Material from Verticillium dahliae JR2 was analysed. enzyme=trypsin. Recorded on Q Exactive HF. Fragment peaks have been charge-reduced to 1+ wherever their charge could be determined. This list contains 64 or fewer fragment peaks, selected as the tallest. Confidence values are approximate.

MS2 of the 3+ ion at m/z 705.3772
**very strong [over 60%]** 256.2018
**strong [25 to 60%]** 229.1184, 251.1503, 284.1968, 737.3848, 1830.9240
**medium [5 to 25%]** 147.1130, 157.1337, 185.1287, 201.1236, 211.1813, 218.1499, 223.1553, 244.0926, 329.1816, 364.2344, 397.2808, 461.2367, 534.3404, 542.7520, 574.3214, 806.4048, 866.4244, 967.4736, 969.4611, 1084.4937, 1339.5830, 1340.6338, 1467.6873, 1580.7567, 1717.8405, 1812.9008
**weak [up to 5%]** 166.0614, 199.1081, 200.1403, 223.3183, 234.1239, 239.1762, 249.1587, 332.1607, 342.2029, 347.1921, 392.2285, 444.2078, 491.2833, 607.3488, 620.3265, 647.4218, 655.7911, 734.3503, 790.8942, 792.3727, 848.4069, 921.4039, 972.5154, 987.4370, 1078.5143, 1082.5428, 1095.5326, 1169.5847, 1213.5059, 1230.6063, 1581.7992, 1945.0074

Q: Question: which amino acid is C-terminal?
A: Lysine [K].

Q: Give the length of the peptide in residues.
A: Residue count: 17.

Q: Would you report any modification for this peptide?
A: Yes, it carries carbamidomethylation on the N-terminus.

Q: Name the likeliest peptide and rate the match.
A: [+57.0215]-IILHLKDEQTEYLNEAK
Posterior probability: 85%

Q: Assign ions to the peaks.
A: 256.20 a2, 251.15 int. LH, 1830.92 y15, 284.20 b2, 737.38 y6, 1717.84 y14, 967.47 y8, 866.42 y7, 364.23 int. ILH, 218.15 y2, 461.24 y4, 1467.69 y12, 574.32 y5, 201.12 y2-NH3, 223.16 int. LH-CO, 147.11 y1, 534.34 b4, 244.09 int. NE, 1812.90 y15-H2O, 397.28 b3, 329.18 y3-H2O, 647.42 b5, 734.35 y12++, 790.89 y13++, 1095.53 y9, 347.19 y3, 1078.51 y9-NH3, 200.14 y2-H2O, 972.52 y16++, 848.41 y7-H2O, 444.21 y4-NH3